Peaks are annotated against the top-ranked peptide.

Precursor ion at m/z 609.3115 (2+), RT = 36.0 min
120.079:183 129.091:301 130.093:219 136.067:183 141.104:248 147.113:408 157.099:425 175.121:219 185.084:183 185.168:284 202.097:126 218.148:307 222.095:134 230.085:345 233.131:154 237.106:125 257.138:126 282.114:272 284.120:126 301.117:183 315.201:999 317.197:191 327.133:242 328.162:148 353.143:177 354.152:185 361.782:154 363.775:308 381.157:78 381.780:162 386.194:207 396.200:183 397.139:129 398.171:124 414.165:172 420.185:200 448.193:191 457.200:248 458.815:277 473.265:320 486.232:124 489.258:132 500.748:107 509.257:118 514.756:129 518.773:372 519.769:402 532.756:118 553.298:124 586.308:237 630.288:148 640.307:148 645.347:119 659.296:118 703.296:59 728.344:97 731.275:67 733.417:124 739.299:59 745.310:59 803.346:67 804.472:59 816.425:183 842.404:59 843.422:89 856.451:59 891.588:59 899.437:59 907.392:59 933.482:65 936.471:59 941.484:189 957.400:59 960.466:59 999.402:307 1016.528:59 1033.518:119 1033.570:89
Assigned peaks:
120.079,immonium F
147.113,y1
157.099,a2
218.148,y2
282.114,b3-NH3
315.201,y3
397.139,b4-NH3
414.165,b4
473.265,y5
733.417,y7
804.472,y8
1033.518,y10
Proposed peptide: SPNDAFISAPAK
How sure: very strong, 99%
Elemental formula: C54H84N14O18; Precursor mass error: -0.3 ppm; Bonds covered: 7 of 11; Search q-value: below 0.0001; From protein: 2-isopropylmalate synthase (leuA, P42455); Order not shown by the fragments: S1-P2, N3-D4, F6-I7, S8-A9

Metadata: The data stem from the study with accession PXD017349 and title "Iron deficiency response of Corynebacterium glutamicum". Taxonomy: Corynebacterium glutamicum ATCC 13032. Recorded for this sample: strain: ATCC 13032; genotype: wild type; material: cells; medium: glucose minimal medium; time: late exponential phase; treatment: regular iron; dose: 36 µM iron. Protein digestion was performed with trypsin. Mass spectrometer used: TripleTOF 6600.